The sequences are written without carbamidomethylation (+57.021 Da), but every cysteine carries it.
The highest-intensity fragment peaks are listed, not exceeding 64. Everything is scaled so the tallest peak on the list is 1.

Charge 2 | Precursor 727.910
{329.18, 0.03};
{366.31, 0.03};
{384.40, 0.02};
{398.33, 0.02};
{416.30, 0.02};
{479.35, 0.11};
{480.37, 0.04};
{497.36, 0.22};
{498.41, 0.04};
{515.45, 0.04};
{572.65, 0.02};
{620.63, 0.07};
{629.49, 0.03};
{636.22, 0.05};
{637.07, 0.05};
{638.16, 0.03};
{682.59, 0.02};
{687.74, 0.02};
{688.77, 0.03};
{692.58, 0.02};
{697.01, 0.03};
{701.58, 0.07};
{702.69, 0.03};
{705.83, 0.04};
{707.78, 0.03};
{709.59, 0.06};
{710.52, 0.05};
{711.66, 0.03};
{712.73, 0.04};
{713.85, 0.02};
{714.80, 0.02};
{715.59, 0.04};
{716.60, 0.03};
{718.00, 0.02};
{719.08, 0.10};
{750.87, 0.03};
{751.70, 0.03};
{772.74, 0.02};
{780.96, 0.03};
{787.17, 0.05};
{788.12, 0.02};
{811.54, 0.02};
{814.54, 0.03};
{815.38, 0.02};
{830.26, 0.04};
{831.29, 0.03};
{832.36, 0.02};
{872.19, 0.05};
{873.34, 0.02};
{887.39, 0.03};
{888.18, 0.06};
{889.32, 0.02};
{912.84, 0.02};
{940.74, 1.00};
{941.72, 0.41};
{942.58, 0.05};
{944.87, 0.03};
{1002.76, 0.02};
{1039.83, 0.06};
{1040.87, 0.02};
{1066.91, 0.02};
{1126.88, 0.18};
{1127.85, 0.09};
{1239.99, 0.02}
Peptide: NTISVPAAGWAVIR, probability 99%
Modifications: none | Molecular formula: C66H107N19O18 | Intensity explained: 58% | Cleavages seen: 6 of 13 | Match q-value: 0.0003 | Measured neutral mass: 1453.805 Da
Peak annotations:
ion	m/z
y9	940.74
y9 M+1	941.72
b5-H2O	497.36
y11	1126.88
p-H2O²⁺	719.08
y11 M+1	1127.85
y6	701.58
y10	1039.83
b5	515.45
y6 M+1	702.69
b9	811.54
y12	1239.99
y10 M+1	1040.87
b4-H2O	398.33
b4	416.30

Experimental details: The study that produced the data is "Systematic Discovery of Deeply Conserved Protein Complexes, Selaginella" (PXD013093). Organism: Selaginella moellendorffii. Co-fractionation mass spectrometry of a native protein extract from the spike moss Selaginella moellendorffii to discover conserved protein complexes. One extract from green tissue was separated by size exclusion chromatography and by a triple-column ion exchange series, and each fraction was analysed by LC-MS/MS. The sample: run type: fraction series; material: green tissue; extract: native protein extract, size exclusion chromatography; fraction: SEC fraction 30. Digestion: trypsin. The instrument used was Orbitrap Fusion Lumos. Fragment m/z values are accurate only to about 0.5.